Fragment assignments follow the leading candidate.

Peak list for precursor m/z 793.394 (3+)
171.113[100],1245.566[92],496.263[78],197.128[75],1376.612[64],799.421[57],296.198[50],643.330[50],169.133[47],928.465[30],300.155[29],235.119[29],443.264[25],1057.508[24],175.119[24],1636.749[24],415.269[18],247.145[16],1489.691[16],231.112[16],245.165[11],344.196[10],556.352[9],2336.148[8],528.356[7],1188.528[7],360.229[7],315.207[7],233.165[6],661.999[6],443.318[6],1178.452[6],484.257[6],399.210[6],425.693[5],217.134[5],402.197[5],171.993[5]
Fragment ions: int(PV-28) at 169.133, b_2 at 171.113, y_1 at 175.119, int(PV) at 197.128, int(PH) at 235.119, int(VF) at 247.145, int(PVV) at 296.198, b_3 at 300.155, int(FPV) at 344.196, int(VFL) at 360.229, y_3 at 399.210, int(FPVV) at 443.264, y_4 at 496.263, int(PVVFL) at 556.352, y_5 at 643.330, y_7 at 799.421, y_8 at 928.465, y_9 at 1057.508, y_11 at 1245.566, y_12 at 1376.612, y_13 at 1489.691
Candidate: GLEFPVVFLMGMEEGVFPHSR [very strong]
Monoisotopic mass: 2377.1599 Da; Matched intensity: 85%; Bond coverage: 12 of 20; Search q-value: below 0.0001; Protein's organism: Priestia megaterium; Observed mass: 2377.160 Da; Stretches of unproven order: G1-L2, F4-F8, G11-M12, G15-V16, H19-S20

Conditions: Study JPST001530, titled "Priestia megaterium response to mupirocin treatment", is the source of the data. The sample derives from Priestia megaterium NBRC 15308 = ATCC 14581. Conditions of this sample: strain: NBRC 15308 (ATCC 14581). Protease used: trypsin. Source instrument: Q Exactive.